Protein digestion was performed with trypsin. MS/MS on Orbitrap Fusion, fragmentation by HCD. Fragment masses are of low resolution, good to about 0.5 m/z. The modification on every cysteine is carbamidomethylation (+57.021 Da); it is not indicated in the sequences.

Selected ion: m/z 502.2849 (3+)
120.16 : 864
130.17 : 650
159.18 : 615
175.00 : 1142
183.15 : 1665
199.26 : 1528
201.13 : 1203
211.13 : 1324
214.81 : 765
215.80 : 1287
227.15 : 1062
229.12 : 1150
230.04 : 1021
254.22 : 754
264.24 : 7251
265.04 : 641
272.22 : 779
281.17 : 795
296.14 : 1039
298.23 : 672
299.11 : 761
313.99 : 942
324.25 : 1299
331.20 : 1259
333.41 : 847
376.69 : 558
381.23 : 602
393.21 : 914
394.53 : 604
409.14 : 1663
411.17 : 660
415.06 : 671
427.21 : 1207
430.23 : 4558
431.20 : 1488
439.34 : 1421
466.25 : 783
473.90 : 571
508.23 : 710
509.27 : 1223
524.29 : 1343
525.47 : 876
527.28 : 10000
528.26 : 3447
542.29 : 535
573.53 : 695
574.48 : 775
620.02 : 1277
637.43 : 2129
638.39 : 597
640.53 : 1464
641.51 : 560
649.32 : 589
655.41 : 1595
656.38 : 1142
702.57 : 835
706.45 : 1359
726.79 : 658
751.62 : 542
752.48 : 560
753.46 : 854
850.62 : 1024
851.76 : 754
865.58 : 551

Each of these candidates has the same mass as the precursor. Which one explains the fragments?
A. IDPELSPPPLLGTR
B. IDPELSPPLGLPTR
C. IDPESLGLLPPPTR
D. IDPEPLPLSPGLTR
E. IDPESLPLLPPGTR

Answer: E, IDPESLPLLPPGTR. The b and y ions that match come to 10 for A, 10 for B, 7 for C, 5 for D and 16 for E.

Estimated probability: 99%
Peak assignments: 175.00 y1; 201.13 a2; 211.13 b2-H2O; 215.80 y4^2; 229.12 b2; 264.24 y5^2; 298.23 a3; 376.69 b7^2; 427.21 a4; 430.23 y4; 431.20 y4+i; 509.27 y5-H2O; 524.29 b5-H2O; 527.28 y5; 528.26 y5+i; 542.29 b5; 655.41 b6; 752.48 b7; 753.46 y7; 850.62 y8; 865.58 b8